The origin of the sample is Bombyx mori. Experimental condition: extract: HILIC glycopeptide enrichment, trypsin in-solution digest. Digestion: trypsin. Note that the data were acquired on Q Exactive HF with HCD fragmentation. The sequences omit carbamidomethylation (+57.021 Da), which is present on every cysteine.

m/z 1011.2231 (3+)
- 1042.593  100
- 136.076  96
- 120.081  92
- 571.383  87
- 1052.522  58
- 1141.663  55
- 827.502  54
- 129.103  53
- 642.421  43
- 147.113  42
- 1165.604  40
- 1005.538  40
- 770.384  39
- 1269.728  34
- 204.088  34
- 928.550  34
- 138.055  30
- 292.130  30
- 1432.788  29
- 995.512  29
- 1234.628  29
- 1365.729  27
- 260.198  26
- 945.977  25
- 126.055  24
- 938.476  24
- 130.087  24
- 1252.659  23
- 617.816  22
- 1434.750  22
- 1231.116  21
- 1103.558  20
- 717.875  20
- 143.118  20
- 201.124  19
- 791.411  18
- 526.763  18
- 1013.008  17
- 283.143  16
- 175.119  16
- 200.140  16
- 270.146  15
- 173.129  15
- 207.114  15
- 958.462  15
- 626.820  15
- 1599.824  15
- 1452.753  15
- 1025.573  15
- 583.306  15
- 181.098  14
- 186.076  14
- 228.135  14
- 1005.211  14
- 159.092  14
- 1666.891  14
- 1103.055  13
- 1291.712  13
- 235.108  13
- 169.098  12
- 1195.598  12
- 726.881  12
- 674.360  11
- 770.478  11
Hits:
1) FSIIHGDPANISISFYQVNTGQAPTLLK (confidence 99%)
Modifications: none; Monoisotopic mass: 3030.5815 Da; Intensity explained: 86%; Cleavages seen: 19 of 27; Protein match: Eukaryotic translation initiation factor 3 subunit B (eIF3-S9, Q1HDZ5); Protein positions: 461-488; Species: Bombyx mori
Fragment annotation:
m/z 120.081: imm. F
m/z 129.103: y1-H2O
m/z 130.087: y1-NH3
m/z 136.076: imm. Y
m/z 147.113: y1
m/z 169.098: internal PA
m/z 173.129: internal SI-CO
m/z 200.140: internal NI-CO
m/z 201.124: internal SI
m/z 207.114: a2
m/z 228.135: internal NI
m/z 235.108: b2
m/z 260.198: y2
m/z 270.146: internal APT
m/z 283.143: internal PAN
m/z 292.130: internal YQ
m/z 526.763: b10++
m/z 571.383: y5
m/z 583.306: b11++
m/z 617.816: b12-H2O++
m/z 626.820: b12++
m/z 642.421: y6
m/z 674.360: b13-H2O++
m/z 717.875: b14-H2O++
m/z 726.881: b14++
m/z 770.384: b7
m/z 770.478: y7
m/z 791.411: b15-H2O++
m/z 827.502: y8
m/z 928.550: y9
m/z 938.476: b9
m/z 945.977: b17++
m/z 995.512: b18++
m/z 1005.538: p-NH3+++
m/z 1025.573: y10-NH3
m/z 1042.593: y10
m/z 1052.522: b10
m/z 1103.055: b20++
m/z 1103.558: b20++ isotope
m/z 1141.663: y11
m/z 1165.604: b11
m/z 1195.598: b22++
m/z 1231.116: b23++
m/z 1234.628: b12-H2O
m/z 1269.728: y12
m/z 1365.729: b13
m/z 1432.788: y13
m/z 1434.750: b14-H2O
m/z 1452.753: b14
m/z 1599.824: b15
m/z 1666.891: y15